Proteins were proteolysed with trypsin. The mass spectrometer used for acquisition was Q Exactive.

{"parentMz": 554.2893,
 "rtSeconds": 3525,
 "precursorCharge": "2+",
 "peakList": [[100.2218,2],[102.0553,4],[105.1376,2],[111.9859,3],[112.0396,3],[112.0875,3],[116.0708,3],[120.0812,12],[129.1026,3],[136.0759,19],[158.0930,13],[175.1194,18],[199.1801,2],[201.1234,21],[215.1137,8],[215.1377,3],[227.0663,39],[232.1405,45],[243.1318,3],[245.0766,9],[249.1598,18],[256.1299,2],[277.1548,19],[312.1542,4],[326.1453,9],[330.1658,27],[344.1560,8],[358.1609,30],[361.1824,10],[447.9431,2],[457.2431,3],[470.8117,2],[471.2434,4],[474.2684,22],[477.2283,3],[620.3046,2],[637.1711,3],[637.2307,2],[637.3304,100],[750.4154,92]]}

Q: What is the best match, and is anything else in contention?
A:
1. [Acetyl]-SDIIYIEGR, probability 0.99

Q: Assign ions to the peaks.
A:
175.1194  y1
232.1405  y2
361.1824  y3
474.2684  y4
637.3304  y5
750.4154  y6
245.0766  b2
358.1609  b3
471.2434  b4
158.0930  y1-NH3
215.1137  y2-NH3
344.1560  y3-NH3
457.2431  y4-NH3
620.3046  y5-NH3
227.0663  b2-H2O
102.0553  a1
330.1658  a3
215.1377  internal IE-CO
243.1318  internal IE
249.1598  internal IY-CO
277.1548  internal IY
112.0875  imm R-NH3
136.0759  imm Y